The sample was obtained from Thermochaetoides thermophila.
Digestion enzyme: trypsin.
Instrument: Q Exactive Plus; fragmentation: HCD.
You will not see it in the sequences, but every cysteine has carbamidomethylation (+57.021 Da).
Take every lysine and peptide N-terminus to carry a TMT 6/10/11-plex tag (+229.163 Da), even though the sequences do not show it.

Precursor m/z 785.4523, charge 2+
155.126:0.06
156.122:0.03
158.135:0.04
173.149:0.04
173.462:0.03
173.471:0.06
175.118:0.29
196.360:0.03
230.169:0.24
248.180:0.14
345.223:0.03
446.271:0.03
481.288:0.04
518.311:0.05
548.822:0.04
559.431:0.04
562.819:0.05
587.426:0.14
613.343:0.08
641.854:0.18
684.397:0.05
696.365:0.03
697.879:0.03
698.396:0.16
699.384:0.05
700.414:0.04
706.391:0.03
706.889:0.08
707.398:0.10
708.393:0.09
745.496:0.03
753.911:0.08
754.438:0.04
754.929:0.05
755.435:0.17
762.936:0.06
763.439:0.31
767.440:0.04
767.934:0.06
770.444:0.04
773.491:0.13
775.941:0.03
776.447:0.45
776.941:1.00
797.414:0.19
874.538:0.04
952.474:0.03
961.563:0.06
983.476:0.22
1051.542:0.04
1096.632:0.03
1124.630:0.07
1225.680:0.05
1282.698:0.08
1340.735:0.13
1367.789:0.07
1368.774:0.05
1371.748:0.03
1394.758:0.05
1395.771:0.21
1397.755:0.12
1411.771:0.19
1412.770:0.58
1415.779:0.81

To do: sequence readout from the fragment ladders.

Neutral precursor mass: 1568.890 Da, from m/z 785.4523 at charge 2+.

The y series goes from the C-terminus, and its starting value is water plus a proton (19.018):
y1 175.118: +156.100 = R
y3 345.223: +170.105 = a gap that fits A + V, or G + L/I (order open)
y4 446.271: +101.048 = T
y6 696.365: +250.094 = a gap that fits S + Y (order open)
y7 797.414: +101.049 = T
y ion 983.476: +186.062 = a gap that fits W, or A + D, or E + G (order open)
Between the last y ion and the whole peptide (MH+): 586.42 = K(+229.16) with the terminal +229.16

Starting from a proton (1.007), the b series reads from the N-terminus:
b1 587.426: +586.419 = K(+229.16) with the terminal +229.16
b ion 773.491: +186.065 = a gap that fits W, or A + D, or E + G (order open)
b ion 874.538: +101.047 = T
b ion 961.563: +87.025 = S
b ion 1124.630: +163.067 = Y
b ion 1225.680: +101.050 = T
b ion 1282.698: +57.018 = G
From the final b ion to the whole peptide (MH+ minus water): 269.19 = a gap that fits L/I + R (order open)

Between the cleavages of b 1282.698 and y 175.118, by the precursor mass: 113.09 = L/I

The steps fix K{186.065}TSYTGLR, where a mass stands for residues that they leave open. L = Leu or Ile.

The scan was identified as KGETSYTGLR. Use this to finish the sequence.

186.065: GE, 186.064 by calculation
The peptide's calculated mass is 1568.893 Da.

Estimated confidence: 0.99
Annotation: 175.118 is y1, 230.169 is intact tag, 345.223 is y3, 446.271 is y4, 481.288 is b5++, 559.431 is a1, 562.819 is b6++, 587.426 is b1, 613.343 is b7++, 641.854 is b8++, 696.365 is y6, 698.396 is b9++, 745.496 is a3, 773.491 is b3, 776.447 is parent-H2O++, 776.941 is parent-NH3++, 797.414 is y7, 874.538 is b4, 961.563 is b5, 983.476 is y9, 1096.632 is a6, 1124.630 is b6, 1225.680 is b7, 1282.698 is b8